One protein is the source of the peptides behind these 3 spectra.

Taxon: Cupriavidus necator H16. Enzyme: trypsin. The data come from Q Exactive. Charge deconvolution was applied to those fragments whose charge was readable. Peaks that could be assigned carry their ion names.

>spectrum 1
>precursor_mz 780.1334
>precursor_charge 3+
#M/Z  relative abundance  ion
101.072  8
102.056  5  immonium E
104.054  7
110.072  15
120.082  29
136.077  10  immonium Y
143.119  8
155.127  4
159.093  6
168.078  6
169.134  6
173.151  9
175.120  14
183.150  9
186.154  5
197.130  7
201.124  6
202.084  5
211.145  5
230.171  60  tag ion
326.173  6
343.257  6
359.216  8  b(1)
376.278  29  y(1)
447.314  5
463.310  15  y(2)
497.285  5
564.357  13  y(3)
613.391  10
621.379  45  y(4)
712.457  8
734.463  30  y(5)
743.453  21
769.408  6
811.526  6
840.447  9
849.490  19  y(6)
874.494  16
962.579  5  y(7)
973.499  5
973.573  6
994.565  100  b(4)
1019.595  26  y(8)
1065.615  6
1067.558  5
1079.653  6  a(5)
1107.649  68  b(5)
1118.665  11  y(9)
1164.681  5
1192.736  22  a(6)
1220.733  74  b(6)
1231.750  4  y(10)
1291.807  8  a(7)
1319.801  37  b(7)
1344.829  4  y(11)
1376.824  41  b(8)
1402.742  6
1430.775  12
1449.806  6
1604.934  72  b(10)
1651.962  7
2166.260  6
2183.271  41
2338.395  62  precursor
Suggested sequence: (tmt)-EYK(tmt)DLLVGLDIGTSK(tmt)
Estimated confidence: 99%

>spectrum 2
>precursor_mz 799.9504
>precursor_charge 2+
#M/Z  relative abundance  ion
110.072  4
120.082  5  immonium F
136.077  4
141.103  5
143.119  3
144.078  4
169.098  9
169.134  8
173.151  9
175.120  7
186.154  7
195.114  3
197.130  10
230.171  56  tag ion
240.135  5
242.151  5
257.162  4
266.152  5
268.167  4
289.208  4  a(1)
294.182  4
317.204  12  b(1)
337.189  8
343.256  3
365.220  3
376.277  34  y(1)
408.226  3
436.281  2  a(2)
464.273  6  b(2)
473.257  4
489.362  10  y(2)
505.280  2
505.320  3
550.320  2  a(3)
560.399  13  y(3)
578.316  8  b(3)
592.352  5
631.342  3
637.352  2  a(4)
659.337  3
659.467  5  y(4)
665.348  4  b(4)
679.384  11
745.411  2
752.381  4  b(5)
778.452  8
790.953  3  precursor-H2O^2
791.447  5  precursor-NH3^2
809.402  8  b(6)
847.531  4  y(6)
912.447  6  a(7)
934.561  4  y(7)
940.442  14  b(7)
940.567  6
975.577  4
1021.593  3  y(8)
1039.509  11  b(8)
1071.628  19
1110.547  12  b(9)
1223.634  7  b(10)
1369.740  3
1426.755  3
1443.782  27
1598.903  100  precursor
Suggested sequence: (tmt)-SFNSSGMVAIK(tmt)
Estimated confidence: 99%

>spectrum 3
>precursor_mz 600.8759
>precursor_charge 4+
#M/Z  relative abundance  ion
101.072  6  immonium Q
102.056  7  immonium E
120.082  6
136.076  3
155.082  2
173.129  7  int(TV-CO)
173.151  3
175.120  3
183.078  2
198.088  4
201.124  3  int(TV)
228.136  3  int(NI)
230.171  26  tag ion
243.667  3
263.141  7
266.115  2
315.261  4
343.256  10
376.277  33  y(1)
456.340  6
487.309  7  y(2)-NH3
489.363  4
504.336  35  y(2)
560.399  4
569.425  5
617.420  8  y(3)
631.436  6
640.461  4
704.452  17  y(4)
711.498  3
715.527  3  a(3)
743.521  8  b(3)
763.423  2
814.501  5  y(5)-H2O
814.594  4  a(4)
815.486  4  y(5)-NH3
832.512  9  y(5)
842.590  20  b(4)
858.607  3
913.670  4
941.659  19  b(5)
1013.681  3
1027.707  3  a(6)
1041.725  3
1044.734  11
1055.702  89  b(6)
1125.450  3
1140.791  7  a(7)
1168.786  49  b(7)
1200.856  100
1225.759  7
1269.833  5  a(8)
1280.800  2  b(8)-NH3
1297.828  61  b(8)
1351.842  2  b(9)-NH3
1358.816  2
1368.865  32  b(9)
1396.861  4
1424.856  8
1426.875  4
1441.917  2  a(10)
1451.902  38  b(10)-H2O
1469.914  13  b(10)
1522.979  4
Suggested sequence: (tmt)-K(tmt)GVVVNIEATVQSIQK(tmt)
Estimated confidence: 99%

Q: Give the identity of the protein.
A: Cell division protein FtsA (ftsA, Q0K6M8).

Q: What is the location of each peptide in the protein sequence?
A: EYKDLLVGLDIGTSK (4-18), KGVVVNIEATVQSIQK (47-62), SFNSSGMVAIK (89-99).

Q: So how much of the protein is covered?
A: Of 410 residues, they cover 42 (10%).